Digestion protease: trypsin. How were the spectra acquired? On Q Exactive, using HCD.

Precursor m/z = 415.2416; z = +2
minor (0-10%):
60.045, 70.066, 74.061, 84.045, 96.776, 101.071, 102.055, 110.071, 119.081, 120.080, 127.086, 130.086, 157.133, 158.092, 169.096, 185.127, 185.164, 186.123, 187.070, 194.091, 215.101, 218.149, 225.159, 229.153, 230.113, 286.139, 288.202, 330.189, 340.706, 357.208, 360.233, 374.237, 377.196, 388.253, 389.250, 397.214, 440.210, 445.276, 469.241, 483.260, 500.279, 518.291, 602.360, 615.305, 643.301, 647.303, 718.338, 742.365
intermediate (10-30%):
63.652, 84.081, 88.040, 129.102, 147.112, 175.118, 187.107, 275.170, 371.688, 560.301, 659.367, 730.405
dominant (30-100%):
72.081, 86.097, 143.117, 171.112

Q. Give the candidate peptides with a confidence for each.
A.
1) VAVDAVGAK: confident

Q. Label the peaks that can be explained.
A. y1 147.11, y2 218.15, y3 275.17, y4 374.24, y5 445.28, y6 560.30, y7 659.37, y7(2+) 330.19, y8 730.41, b2 171.11, y1-18 129.10, y1-17 130.09, y4-17 357.21, a2 143.12, internal DA 187.07, internal VD-28 187.11, internal VD 215.10, internal AVD 286.14, V immonium 72.08, K-17 immonium 84.08, D immonium 88.04

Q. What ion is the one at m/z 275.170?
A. The peak at m/z 275.170 is the ion y3, which here means the last 3 residues (GAK), charge 1+.

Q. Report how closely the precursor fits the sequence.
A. The expected m/z is 415.2425, making the error -2.3 ppm.

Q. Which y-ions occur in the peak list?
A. y1, y2, y3, y4, y5, y6, y7 and y8.

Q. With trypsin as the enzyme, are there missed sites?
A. No missed sites.